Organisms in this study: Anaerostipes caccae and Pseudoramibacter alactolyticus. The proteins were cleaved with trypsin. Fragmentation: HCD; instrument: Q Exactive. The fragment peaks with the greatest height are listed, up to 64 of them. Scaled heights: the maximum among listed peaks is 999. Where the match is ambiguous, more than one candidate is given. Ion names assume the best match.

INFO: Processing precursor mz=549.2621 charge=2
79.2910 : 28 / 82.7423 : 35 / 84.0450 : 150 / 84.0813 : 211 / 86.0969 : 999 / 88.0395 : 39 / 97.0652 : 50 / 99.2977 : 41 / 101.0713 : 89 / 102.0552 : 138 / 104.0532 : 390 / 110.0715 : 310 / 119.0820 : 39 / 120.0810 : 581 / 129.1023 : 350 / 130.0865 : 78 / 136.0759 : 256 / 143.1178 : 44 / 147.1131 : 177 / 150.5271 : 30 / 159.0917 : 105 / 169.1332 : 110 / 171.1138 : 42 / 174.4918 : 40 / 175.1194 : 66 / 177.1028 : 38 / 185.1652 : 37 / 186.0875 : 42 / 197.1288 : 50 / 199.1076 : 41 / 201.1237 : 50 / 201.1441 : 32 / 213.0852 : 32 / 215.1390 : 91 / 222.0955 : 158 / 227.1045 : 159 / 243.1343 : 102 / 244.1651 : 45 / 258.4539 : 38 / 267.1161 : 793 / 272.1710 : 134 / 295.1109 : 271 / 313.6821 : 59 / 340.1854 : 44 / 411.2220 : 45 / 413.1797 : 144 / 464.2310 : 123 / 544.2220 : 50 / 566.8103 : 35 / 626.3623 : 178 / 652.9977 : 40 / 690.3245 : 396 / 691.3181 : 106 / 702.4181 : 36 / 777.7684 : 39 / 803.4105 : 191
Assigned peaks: y1 +K (147.1131), y3 +WM (464.2310), y5 +PE (690.3245), y6 +L (803.4105), b2 +MY (295.1109), y1-H2O (129.1023), y1-NH3 (130.0865), a2 (267.1161), int PE-CO (199.1076), int PE (227.1045), int LPE (340.1854), int PEW (413.1797), int PEWM (544.2220), imm E-H2O (84.0450), imm K-NH3 (84.0813), imm L/I (86.0969), imm E (102.0552), imm M (104.0532), imm Y (136.0759), imm W (159.0917)
Candidate sequences:
1. MYLPEWMK	90%
Monoisotopic mass: 1096.5086 Da
Precursor error: +1.0 ppm
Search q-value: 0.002
Species: Anaerostipes caccae
Precursor neutral mass: 1096.510 Da
Order taken from the database: M1-Y2, P4-E5, W6-M7